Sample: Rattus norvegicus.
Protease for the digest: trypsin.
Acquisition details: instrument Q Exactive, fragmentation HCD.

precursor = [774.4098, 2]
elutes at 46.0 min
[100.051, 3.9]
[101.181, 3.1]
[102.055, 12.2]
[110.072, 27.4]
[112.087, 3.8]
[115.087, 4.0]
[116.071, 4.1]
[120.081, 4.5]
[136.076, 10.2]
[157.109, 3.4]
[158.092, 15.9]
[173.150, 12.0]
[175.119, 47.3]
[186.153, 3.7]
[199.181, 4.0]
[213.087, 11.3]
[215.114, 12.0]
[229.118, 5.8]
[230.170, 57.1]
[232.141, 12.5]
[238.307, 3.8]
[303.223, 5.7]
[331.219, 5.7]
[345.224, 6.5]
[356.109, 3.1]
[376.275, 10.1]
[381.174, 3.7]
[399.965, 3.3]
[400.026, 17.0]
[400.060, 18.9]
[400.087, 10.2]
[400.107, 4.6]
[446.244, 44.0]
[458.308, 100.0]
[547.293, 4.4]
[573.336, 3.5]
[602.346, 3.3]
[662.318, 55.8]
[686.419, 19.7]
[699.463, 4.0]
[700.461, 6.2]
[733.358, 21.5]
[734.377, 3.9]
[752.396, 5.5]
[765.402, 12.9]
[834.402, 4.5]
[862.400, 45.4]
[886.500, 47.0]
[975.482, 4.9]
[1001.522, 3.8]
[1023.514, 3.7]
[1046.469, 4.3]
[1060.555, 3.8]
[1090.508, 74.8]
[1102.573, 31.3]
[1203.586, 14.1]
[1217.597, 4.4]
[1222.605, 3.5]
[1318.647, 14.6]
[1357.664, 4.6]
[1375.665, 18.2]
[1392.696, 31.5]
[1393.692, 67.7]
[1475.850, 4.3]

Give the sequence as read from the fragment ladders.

The precursor ion (m/z 774.4098, charge 2+) has a neutral mass of 1546.805 Da.

Start at 19.018 (water plus a proton) and follow the y series from the C-terminus:
y1 175.119: +156.101 = R
y2 232.141: +57.022 = G
y3 345.224: +113.083 = L/I
y4 458.308: +113.084 = L/I
y5 573.336: +115.028 = D
y6 686.419: +113.083 = L/I
y8 886.500: +200.081 = possibly A + E
y9 1001.522: +115.022 = D
y10 1102.573: +101.051 = T
y11 1217.597: +115.024 = D
The whole peptide (MH+) lies 330.22 above the last y ion, matching T with the terminal +229.16

b series from the N-terminal end, starting value H+ (1.007):
b1 331.219: +330.212 = T with the terminal +229.16
b2 446.244: +115.025 = D
b3 547.293: +101.049 = T
b4 662.318: +115.025 = D
b5 733.358: +71.040 = A
b6 862.400: +129.042 = E
b7 975.482: +113.082 = L/I
b8 1090.508: +115.026 = D
b9 1203.586: +113.078 = L/I
MH+ - H2O - last b ion: 326.22 = a gap of unknown composition

We match the spectrum to (tmt)-TDTDAELDLIGR, calculated mass 1546.804 Da. Note that the steps do not separate L from I.

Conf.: 99%
Matched peaks: 175.119 y1 | 232.141 y2 | 345.224 y3 | 458.308 y4 | 573.336 y5 | 686.419 y6 | 886.500 y8 | 1001.522 y9 | 1102.573 y10 | 1217.597 y11 | 331.219 b1 | 446.244 b2 | 547.293 b3 | 662.318 b4 | 733.358 b5 | 862.400 b6 | 975.482 b7 | 1090.508 b8 | 1203.586 b9 | 157.109 y1-H2O | 158.092 y1-NH3 | 215.114 y2-NH3 | 303.223 a1 | 834.402 a6 | 765.402 p-H2O^2 | 229.118 internal LD | 102.055 Imm-E | 112.087 Imm-R-NH3 | 230.170 cleaved tag